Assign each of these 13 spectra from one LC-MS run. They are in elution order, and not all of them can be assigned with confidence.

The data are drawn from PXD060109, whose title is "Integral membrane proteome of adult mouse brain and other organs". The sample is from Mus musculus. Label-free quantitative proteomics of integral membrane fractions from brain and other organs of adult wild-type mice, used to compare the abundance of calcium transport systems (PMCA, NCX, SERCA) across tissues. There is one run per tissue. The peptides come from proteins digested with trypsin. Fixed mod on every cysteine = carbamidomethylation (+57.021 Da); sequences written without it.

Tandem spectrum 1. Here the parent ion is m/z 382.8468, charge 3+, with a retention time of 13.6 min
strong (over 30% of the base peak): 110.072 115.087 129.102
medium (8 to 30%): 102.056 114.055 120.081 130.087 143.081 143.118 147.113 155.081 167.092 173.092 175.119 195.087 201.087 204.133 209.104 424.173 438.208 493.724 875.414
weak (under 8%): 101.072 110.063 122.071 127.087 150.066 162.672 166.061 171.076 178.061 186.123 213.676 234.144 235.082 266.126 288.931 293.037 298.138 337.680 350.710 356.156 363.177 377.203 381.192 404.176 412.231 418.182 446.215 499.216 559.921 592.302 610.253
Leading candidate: no confident match
Observed mass: 1145.519 Da

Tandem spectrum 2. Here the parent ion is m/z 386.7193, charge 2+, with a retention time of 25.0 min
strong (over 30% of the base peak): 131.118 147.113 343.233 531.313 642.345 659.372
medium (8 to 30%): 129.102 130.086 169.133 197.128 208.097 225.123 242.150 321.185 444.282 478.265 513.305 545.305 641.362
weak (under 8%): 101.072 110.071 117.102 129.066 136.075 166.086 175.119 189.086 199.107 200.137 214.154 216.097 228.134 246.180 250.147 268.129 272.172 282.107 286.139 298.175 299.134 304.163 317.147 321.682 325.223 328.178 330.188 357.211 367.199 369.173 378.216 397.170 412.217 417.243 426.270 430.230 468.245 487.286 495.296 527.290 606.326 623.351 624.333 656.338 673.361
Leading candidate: no peptide assigned
Observed mass: 771.424 Da
Seems to contain ions of: IQSTPVK (2+), giving y1 147.11, b2 242.15, y2 246.18, y3 343.23, b4 430.23, y4 444.28, y5 531.31, y6 659.37

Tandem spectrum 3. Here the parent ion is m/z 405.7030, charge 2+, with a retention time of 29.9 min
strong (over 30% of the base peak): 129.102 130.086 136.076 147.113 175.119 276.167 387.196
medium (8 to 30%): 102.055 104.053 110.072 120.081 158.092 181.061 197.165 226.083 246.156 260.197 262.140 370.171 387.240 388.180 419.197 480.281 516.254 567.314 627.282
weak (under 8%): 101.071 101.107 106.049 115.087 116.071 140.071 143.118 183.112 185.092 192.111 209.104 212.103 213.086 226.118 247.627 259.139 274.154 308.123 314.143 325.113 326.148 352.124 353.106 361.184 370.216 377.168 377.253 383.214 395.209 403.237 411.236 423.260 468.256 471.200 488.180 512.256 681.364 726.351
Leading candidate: ENSGYLK (high, 95%)
Chemical formula: C35H55N9O13; Error: -0.6 ppm; Observed mass: 809.391 Da
Identified fragments: y1 147.11, y2 260.20, y3 423.26, y4 480.28, y5 567.31, y1-H2O 129.10, y1-NH3 130.09, b2-H2O 226.08, a1 102.06, int. SGY 308.12, immonium K 101.11, immonium Y 136.08

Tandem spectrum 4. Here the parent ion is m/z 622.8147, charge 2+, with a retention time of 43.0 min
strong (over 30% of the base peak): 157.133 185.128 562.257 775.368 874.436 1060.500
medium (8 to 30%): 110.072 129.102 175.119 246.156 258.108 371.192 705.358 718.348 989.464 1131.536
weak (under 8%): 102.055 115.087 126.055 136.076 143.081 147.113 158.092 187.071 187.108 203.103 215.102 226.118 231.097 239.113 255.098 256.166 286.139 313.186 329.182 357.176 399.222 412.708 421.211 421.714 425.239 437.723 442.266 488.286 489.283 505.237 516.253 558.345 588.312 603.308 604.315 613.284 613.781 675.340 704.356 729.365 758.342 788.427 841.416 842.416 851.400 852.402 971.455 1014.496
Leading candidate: no confident match
Observed mass: 1243.615 Da

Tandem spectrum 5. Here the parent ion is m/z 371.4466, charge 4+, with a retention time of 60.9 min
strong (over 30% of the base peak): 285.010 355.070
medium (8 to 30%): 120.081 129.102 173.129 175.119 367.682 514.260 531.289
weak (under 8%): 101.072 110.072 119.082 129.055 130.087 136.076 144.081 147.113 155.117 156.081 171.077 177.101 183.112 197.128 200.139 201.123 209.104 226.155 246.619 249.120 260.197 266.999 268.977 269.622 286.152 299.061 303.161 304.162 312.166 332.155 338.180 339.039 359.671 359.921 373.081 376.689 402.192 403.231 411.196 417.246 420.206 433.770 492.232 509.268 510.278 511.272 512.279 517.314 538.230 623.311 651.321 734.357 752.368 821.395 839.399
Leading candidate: unidentified
Observed mass: 1481.757 Da

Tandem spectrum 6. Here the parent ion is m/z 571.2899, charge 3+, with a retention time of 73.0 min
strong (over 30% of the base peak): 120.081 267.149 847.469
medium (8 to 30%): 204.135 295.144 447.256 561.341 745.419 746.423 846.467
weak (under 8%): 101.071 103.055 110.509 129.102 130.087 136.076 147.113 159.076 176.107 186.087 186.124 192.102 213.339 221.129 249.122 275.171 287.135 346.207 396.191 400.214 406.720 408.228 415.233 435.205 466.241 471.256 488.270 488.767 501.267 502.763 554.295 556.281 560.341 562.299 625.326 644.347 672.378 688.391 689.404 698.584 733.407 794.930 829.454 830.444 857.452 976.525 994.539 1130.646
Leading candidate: not identified
Observed mass: 1710.848 Da
Seems to contain ions of: FFTGQITAAGK (2+), giving y1 147.11, y2 204.14, y3 275.17, b2 295.14, y4 346.21, b3 396.19, y5 447.26, y6 560.34, y8 745.42, y9 846.47

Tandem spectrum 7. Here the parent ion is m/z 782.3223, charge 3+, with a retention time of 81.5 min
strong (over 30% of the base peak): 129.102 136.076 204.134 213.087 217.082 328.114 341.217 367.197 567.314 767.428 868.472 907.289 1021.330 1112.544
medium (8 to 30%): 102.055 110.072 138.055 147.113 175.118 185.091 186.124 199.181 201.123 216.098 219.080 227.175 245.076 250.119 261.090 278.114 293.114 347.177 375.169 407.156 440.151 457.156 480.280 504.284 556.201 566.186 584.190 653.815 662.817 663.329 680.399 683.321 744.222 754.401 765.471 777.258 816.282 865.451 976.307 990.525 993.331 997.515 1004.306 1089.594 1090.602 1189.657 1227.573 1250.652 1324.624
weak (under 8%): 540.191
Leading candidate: unknown
Observed mass: 2343.945 Da

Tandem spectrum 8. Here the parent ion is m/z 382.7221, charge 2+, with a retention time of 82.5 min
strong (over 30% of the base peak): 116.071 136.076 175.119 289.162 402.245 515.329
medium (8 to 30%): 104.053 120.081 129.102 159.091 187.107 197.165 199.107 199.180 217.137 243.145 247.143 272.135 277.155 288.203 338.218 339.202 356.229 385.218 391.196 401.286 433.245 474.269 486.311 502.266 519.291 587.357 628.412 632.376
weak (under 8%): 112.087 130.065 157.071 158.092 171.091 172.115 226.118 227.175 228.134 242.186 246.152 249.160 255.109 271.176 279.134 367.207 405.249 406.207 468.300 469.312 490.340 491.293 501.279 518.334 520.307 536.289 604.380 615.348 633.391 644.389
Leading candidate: no reliable match
Observed mass: 763.430 Da
Seems to contain ions of: KNLYLLLNR (3+), giving y1 175.12, b2 243.15, y2 289.16, b3 356.23, y3 402.25, y4 515.33, b4 519.29, y5 628.41, b5 632.38

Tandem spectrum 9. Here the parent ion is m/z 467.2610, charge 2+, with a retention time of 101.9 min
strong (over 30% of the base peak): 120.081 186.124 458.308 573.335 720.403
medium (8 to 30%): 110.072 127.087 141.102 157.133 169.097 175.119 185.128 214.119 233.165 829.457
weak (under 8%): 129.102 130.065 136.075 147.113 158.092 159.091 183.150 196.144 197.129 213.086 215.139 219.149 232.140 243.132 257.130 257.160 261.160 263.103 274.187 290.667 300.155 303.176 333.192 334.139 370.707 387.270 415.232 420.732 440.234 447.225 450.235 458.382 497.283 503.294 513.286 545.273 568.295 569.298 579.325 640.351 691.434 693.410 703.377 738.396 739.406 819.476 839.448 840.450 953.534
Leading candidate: no confident match
Observed mass: 932.507 Da

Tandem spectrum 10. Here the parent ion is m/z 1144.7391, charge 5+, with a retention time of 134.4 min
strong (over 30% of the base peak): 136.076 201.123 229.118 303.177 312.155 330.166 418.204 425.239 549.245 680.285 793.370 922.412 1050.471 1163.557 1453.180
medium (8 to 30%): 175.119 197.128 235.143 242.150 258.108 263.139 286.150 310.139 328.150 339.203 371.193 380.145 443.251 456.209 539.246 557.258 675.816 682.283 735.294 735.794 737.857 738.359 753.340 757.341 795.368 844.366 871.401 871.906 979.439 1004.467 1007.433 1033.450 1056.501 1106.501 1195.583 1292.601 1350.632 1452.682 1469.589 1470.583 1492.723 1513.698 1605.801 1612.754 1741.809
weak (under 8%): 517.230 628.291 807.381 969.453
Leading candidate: none found
Observed mass: 5718.659 Da

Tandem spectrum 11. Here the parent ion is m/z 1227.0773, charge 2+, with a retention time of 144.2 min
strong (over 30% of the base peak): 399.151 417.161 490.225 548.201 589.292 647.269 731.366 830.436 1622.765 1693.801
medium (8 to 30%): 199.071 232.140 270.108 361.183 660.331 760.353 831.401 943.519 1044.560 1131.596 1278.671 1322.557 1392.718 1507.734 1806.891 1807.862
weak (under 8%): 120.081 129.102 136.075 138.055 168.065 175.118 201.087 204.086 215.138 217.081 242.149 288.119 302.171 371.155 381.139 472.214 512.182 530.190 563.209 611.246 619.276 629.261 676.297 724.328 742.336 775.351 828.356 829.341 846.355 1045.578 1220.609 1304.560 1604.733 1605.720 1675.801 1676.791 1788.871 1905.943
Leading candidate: no peptide assigned
Observed mass: 2452.140 Da

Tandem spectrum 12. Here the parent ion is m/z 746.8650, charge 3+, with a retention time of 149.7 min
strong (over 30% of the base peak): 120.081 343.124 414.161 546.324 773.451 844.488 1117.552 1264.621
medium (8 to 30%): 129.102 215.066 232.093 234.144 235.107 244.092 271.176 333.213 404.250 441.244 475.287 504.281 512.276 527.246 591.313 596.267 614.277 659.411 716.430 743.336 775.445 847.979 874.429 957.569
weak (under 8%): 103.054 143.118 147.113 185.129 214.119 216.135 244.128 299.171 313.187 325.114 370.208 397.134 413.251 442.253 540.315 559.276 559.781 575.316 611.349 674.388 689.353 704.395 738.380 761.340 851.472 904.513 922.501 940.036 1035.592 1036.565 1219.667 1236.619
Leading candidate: unknown
Observed mass: 2237.573 Da

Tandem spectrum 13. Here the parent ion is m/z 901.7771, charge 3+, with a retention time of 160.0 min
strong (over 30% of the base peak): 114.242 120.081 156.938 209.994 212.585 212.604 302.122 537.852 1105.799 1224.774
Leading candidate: [Acetyl]-AADESSADTLRLQFKAM[Oxidation]QELQHR (low, 55%)
Observed mass: 2702.309 Da
Identified fragments: immonium F 120.08